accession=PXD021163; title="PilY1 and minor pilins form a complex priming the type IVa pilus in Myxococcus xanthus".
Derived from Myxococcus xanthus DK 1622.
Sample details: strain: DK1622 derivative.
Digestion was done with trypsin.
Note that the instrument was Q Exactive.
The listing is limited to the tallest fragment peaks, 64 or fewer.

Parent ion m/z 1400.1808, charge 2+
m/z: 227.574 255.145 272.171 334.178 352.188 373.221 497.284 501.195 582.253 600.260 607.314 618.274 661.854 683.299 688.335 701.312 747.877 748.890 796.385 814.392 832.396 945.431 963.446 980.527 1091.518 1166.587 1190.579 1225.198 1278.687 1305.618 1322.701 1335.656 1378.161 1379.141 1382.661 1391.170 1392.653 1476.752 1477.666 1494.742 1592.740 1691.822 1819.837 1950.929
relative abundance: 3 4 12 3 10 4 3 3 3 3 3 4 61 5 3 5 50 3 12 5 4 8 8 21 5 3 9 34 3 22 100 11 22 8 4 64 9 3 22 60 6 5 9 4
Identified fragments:
255.145: y2-NH3
272.171: y2
373.221: y3
501.195: b5-H2O
600.260: b6-H2O
607.314: y5
618.274: b6
701.312: b7-H2O
747.877: y12++
796.385: y13-H2O++
814.392: b8-H2O
832.396: b8
945.431: b9-H2O
963.446: b9
980.527: y8
1091.518: b10
1190.579: b11
1305.618: b12
1322.701: y10
1335.656: y23++
1391.170: p-H2O++
1476.752: y12-H2O
1477.666: b14
1494.742: y12
1592.740: y13-NH3
1691.822: y14-NH3
1819.837: b16
1950.929: y16-NH3
Possible peptides: {"ESSQSVTLMQVDGDWRPYIFSTPR": 0.99}
Modified residues: none
Calculated monoisotopic mass: 2798.3334 Da
Precursor mass error: +4.9 ppm
Share of listed intensity explained: 72%
Bond coverage: 12 of 23
Protein match: Antibiotic biosynthesis protein (MXAN_3488, Q1D6P0)
Taxon: Myxococcus xanthus
Observed mass: 2798.347 Da
Stretches of unproven order: S2-V6, T7-L8, G13-D14, W15-R16, P17-I19, F20-S21, P23-R24